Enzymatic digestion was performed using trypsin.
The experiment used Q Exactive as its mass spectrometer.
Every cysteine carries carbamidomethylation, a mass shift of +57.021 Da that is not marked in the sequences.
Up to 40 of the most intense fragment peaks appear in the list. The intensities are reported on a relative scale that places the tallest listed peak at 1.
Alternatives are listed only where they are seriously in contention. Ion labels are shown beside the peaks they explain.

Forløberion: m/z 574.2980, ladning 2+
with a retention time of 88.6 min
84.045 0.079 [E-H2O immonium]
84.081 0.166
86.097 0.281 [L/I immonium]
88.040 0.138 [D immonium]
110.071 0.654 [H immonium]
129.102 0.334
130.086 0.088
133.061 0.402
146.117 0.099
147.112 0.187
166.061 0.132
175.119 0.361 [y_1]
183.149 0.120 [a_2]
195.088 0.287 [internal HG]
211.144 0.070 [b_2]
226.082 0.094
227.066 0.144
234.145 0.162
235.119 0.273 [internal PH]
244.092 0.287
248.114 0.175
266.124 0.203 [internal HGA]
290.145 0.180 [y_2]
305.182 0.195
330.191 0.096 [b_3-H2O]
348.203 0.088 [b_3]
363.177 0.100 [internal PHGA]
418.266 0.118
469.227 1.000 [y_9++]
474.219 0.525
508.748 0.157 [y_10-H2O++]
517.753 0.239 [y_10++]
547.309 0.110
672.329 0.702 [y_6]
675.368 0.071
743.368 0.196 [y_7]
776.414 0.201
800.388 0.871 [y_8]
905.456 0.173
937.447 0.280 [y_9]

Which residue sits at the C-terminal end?
Arginine, symbol R.

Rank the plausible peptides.
IPHGAPGVEDR
Match confidence: 99%

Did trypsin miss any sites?
None.

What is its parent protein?
Collapsin response mediator protein 5.2 (dpysl5b, Q52PJ8), residues 345 to 355.

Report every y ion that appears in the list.
y1, y2, y6, y7, y8, y9 and y10.

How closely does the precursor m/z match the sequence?
From the calculated m/z, 574.2964, an error of +2.9 ppm follows.